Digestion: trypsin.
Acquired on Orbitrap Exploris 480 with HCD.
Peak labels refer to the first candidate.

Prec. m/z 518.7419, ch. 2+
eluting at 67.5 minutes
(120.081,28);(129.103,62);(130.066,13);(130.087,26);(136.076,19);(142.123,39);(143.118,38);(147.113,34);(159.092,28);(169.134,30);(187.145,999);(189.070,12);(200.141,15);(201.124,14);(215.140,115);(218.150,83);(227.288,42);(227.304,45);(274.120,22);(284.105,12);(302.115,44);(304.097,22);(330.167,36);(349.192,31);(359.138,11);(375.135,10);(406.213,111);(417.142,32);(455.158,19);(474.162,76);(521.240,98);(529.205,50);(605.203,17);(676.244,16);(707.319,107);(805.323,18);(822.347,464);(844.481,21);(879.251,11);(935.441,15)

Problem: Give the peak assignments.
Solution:
m/z 129.103: y1-H2O
m/z 130.087: y1-NH3
m/z 147.113: y1
m/z 159.092: immonium W
m/z 187.145: a2
m/z 189.070: GM internal
m/z 200.141: y2-H2O
m/z 201.124: y2-NH3
m/z 215.140: b2
m/z 218.150: y2
m/z 274.120: DW-CO internal
m/z 302.115: DW internal
m/z 304.097: DGM internal
m/z 330.167: b3
m/z 349.192: y3
m/z 359.138: WDG internal
m/z 375.135: DGMA internal
m/z 406.213: y4
m/z 417.142: DWD internal
m/z 474.162: DWDG internal
m/z 521.240: y5
m/z 707.319: y6
m/z 805.323: y7-NH3
m/z 822.347: y7
m/z 935.441: y8

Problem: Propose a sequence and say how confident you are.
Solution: TIDWDGMAK [0.99]

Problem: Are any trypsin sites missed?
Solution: There are none.